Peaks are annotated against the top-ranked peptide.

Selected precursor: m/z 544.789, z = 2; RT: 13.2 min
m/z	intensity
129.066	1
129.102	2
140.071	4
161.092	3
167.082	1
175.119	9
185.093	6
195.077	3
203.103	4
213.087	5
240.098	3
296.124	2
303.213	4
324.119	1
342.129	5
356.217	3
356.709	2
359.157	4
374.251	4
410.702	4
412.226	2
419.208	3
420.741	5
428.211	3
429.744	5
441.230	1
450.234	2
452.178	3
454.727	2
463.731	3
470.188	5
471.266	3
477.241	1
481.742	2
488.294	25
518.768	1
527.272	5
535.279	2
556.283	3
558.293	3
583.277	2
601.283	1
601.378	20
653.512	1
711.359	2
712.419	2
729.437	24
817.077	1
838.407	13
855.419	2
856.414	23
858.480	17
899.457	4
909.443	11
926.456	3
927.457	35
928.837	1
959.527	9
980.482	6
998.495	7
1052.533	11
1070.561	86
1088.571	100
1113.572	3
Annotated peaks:
1088.571 → precursor+
488.294 → y4+
729.437 → y6+
601.378 → y5+
858.480 → y7+
959.527 → y8+
175.119 → y1+
420.741 → y7-H2O++
213.087 → b2-H2O+
429.744 → y7++
470.188 → b4-H2O+
342.129 → b3-H2O+
303.213 → y2+
359.157 → internal TEQ
203.103 → a2+
374.251 → y3+
471.266 → y4-NH3+
583.277 → b5-H2O+
356.709 → y6-NH3++
601.283 → b5+
Best candidate: ETEQINAKR
Confidence in the match: 0.99
Modifications: none | Molecular formula: C44H77N15O17 | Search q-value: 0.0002 | Neutral mass: 1087.563 Da

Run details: The origin of the sample is Homo sapiens. Sample details: material: primary tumor tissue (colon); clinical group: colorectal adenocarcinoma; extract: HLA class I peptides (W6/32 immunoprecipitation). Undigested sample; no protease applied. Spectrometer: Orbitrap Ascend.